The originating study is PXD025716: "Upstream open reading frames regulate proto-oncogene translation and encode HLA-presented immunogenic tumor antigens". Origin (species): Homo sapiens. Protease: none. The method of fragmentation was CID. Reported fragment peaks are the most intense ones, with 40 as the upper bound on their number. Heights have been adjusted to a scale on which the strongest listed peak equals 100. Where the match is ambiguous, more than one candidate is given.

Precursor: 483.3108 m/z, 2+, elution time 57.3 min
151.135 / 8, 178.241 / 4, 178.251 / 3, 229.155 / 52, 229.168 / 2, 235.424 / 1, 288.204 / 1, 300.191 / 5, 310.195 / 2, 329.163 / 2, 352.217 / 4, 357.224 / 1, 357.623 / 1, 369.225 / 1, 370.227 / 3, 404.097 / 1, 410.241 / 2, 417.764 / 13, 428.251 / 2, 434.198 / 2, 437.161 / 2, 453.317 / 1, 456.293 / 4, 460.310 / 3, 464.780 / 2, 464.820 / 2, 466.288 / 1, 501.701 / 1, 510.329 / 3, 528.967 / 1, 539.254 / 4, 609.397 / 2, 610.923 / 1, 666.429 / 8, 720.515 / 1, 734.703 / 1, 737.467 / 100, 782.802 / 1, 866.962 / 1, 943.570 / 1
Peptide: SLRVPLAPI
Confidence in the match: 99%
Formula: C45H80N12O11
Explained intensity: 74%
Species: Homo sapiens
Matched peaks:
229.155 y2
300.191 y3
510.329 y5
609.397 y6
357.224 b3
456.293 b4
666.429 b6
737.467 b7
417.764 b8++